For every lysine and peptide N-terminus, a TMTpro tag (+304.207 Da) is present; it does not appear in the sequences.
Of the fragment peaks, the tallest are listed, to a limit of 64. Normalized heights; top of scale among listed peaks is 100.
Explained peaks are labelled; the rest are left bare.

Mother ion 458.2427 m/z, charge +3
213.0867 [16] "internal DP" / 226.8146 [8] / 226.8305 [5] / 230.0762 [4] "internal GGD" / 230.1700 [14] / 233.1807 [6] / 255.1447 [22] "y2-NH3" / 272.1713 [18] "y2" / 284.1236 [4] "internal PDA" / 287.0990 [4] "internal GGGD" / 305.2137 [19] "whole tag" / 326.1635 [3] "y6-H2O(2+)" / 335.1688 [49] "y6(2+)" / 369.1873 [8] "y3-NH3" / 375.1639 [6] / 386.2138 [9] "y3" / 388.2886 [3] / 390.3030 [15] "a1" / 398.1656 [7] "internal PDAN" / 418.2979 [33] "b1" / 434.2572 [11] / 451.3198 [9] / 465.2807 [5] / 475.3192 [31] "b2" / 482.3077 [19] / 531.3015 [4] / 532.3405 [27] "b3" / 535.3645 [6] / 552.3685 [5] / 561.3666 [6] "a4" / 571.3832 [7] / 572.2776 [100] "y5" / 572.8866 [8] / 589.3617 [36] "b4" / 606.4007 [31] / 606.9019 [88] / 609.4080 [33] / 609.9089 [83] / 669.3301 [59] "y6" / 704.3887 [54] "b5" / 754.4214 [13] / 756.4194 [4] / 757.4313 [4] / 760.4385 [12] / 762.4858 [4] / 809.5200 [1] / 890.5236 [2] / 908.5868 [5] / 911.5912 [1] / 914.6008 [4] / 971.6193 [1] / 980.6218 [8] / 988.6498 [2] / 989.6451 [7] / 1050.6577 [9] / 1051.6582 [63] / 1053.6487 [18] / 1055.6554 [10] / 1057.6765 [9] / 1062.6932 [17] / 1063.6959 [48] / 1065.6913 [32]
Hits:
1. LGGGDPDANPR: 99%
Modified residues: only the fixed ones
Monoisotopic mass: 1371.7067 Da
Explained intensity: 46%
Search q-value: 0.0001

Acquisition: The peptides result from digestion with trypsin. The data come from Orbitrap Fusion Lumos.